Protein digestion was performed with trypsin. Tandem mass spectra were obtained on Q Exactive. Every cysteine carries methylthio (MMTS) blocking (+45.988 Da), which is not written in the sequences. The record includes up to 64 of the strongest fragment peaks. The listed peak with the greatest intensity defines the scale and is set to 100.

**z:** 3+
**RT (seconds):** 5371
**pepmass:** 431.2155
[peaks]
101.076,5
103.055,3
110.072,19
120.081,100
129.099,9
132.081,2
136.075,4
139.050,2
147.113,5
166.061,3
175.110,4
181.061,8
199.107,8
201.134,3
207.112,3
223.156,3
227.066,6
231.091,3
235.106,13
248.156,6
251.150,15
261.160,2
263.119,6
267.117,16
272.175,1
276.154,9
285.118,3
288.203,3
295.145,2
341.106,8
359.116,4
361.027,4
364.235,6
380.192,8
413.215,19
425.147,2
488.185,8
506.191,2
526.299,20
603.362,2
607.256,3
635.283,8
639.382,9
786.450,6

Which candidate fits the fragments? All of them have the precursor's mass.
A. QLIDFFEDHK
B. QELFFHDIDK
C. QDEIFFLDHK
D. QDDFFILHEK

Candidate D. Matching the b and y ions to the spectrum gives 1 for A, 1 for B, 1 for C and 9 for D.

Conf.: 99%
Peak labels: Imm-F 120.08, y4 526.30, y3 413.22, Imm-H 110.07, internal LH 251.15, y5 639.38, y2 276.15, internal LHE 380.19, b3-H2O 341.11, internal ILH 364.24, y6 786.45, b2-NH3 227.07, y1 147.11, b3 359.12, internal LH-CO 223.16, y3++ 207.11, b4 506.19, internal FF 295.15, internal FI 261.16